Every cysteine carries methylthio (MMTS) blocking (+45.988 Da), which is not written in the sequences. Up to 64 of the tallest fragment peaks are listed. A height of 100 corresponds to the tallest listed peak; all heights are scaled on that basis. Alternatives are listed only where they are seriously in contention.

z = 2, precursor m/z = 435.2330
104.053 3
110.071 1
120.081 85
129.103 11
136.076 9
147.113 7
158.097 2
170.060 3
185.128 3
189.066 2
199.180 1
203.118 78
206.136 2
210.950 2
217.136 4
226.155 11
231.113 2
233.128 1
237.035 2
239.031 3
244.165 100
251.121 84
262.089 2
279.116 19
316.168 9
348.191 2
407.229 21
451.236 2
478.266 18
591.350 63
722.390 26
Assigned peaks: {"Imm-M": 104.05, "Imm-F": 120.08, "y1-H2O": 129.10, "Imm-Y": 136.08, "y1": 147.11, "int. LA": 185.13, "y2-H2O": 226.16, "y2": 244.17, "a2": 251.12, "b2": 279.12, "int. MLA": 316.17, "int. LAY": 348.19, "y3": 407.23, "y4": 478.27, "y5": 591.35, "y6": 722.39}
Top candidate: FMLAYPK
Confidence in the match: 99%
PTMs: none
Elemental formula: C43H64N8O9S
Monoisotopic mass: 868.4517 Da
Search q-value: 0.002
Measured neutral mass: 868.451 Da
Residues the ladder does not order: none

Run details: The sample derives from Paramecium triaurelia. Conditions of this sample: strain: 51; material: whole cells; time: about 1.5 h before onset of autogamy; extract: anti-FLAG immunoprecipitation. Digestion of the proteins employed trypsin. Instrument = LTQ Orbitrap Elite.